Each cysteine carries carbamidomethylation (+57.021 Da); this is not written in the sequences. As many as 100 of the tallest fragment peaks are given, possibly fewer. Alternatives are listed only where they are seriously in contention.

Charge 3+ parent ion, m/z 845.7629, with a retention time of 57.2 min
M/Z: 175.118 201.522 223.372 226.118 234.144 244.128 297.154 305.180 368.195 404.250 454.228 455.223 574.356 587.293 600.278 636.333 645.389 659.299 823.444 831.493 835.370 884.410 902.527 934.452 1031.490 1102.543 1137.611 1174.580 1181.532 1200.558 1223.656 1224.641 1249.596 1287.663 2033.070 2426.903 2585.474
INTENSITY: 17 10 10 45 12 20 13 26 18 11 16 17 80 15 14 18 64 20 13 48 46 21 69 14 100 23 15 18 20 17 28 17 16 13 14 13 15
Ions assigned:
ion	m/z
y(6)	574.36
y(10)	902.53
y(7)	645.39
y(9)	831.49
b(3)-H2O	226.12
y(13)	1223.66
y(3)	305.18
y(23)-NH3++	1102.54
b(10)	884.41
b(13)-H2O	1181.53
b(3)	244.13
b(8)	659.30
b(5)-H2O	368.20
b(6)-H2O	455.22
int. PQLD	454.23
b(4)-H2O	297.15
y(2)	234.14
y(4)	404.25
Interpretation: TAAAASGEPQLDSLSSFASVAGLVASK (fairly confident)
PTMs: none
Formula: C109H179N29O40
Theoretical neutral mass: 2534.2864 Da
Share of listed intensity explained: 58%
Source protein: Mov34/MPN/PAD-1 family protein (TGGT1_269250, A0A125YH11)
Residues: 8-34
Taxon: Toxoplasma gondii
Stretches of unproven order: T1-A3, A4-E8, P9-Q10, L11-L14, S15-F17, S19-V20, G22-L23, S26-K27

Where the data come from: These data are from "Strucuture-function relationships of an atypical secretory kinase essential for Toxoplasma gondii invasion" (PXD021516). Material from Toxoplasma gondii GT1 was analysed. Toxoplasma gondii tachyzoites with the rhoptry kinase RON13 knocked down were compared with parental parasites. RON4 was immunoprecipitated and analysed by mass spectrometry to study the RON complex. The study aims to show how RON13 affects phosphorylation and invasion. The digesting enzyme was trypsin. These spectra were measured on Q Exactive Plus.